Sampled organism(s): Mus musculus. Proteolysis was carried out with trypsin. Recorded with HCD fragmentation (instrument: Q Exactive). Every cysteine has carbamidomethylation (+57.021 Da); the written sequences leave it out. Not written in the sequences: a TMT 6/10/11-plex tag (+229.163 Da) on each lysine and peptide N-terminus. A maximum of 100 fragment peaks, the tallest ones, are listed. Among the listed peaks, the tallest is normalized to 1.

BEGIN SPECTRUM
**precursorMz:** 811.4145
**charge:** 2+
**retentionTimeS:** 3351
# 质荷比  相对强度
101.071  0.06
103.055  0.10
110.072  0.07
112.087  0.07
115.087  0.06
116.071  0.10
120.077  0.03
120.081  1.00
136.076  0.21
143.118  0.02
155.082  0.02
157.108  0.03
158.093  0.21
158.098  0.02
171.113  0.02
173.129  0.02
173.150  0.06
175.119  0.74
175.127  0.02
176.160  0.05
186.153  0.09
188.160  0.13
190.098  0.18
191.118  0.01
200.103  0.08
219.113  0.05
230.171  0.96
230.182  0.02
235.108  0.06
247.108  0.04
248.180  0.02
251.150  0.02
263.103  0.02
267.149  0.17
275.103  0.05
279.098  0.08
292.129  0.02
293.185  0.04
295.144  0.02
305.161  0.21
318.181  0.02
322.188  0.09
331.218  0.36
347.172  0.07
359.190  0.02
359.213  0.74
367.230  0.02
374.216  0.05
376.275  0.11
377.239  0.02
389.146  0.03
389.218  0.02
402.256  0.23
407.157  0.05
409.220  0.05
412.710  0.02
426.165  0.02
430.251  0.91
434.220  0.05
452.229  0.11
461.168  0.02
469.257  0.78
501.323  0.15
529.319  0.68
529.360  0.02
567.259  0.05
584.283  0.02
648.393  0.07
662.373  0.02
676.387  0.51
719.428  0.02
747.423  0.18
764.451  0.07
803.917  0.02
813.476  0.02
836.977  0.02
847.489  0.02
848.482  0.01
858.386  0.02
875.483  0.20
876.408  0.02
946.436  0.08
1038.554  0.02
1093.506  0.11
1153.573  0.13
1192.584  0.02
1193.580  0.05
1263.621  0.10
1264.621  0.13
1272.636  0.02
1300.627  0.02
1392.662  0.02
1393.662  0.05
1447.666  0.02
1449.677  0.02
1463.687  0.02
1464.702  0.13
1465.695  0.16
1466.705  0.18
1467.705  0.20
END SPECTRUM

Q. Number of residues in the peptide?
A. 11 residues.

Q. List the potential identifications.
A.
1. EAVFAQYDFFR, almost certain, 99%

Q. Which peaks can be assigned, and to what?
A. 175.119 [y1], 322.188 [y2], 469.257 [y3], 584.283 [y4], 946.436 [y7], 1093.506 [y8], 1192.584 [y9], 1263.621 [y10], 359.213 [b1], 430.251 [b2], 529.319 [b3], 676.387 [b4], 747.423 [b5], 875.483 [b6], 1038.554 [b7], 1153.573 [b8], 157.108 [y1-H2O], 158.093 [y1-NH3], 305.161 [y2-NH3], 452.229 [y3-NH3], 567.259 [y4-NH3], 858.386 [y6-NH3], 331.218 [a1], 402.256 [a2], 501.323 [a3], 648.393 [a4], 719.428 [a5], 847.489 [a6], 143.118 [internal-AV-CO], 171.113 [internal-AV], 191.118 [internal-FA-CO], 200.103 [internal-AQ], 219.113 [internal-FA], 235.108 [internal-DF-CO], 263.103 [internal-DF], 267.149 [internal-FF-CO], 279.098 [internal-YD], 292.129 [internal-QY], 295.144 [internal-FF], 318.181 [internal-AVF], 347.172 [internal-FAQ], 389.218 [internal-AVFA], 407.157 [internal-QYD], 426.165 [internal-YDF], 101.071 [imm(Q)], 112.087 [imm(R-NH3)], 120.081 [imm(F)], 136.076 [imm(Y)], 230.171 [whole tag], 1264.621 [y10 iso1]

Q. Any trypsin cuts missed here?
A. Count: 0.

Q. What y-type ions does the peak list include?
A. y1, y2, y3, y4, y7, y8, y9 and y10.

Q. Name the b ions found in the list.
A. b1, b2, b3, b4, b5, b6, b7 and b8.